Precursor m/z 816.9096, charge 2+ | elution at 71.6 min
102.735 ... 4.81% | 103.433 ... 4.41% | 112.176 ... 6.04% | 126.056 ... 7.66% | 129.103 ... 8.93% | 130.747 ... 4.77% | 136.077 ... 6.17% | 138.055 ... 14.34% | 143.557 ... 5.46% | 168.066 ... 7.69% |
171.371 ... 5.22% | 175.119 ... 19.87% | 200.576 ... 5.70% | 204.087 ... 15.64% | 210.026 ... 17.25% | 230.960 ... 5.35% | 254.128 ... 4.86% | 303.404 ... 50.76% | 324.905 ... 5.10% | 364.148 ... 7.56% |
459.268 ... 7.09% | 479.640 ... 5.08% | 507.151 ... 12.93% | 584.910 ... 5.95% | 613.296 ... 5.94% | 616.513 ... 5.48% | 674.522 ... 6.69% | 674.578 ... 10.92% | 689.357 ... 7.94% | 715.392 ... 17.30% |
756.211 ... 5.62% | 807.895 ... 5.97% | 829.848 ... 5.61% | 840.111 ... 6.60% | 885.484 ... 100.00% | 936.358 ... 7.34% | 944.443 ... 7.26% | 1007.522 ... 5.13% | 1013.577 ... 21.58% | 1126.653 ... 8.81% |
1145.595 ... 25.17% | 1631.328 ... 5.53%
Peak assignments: y1+ 175.12, y4+ 459.27, b5+ 507.15, y6+ 689.36, parent-H2O++ 807.90, y8+ 885.48, b9+ 944.44, y9+ 1013.58, y10+ 1126.65
Plausible peptides:
1. SGSDC[Carbamidomethyl]LKPVTEGINR (fairly confident)
Modifications: carbamidomethylation on C5 | Theoretical neutral mass: 1631.7937 Da | Explained intensity: 38% | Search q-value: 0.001 | Measured neutral mass: 1631.805 Da | Cleavage: one end was not made by the enzyme | Stretches of unproven order: S1-C5, P8-V9, T10-E11, G12-N14

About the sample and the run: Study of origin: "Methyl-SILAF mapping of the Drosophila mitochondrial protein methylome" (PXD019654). The biological material was derived from Drosophila melanogaster. Cleaved with trypsin. The experiment used HCD for fragmentation.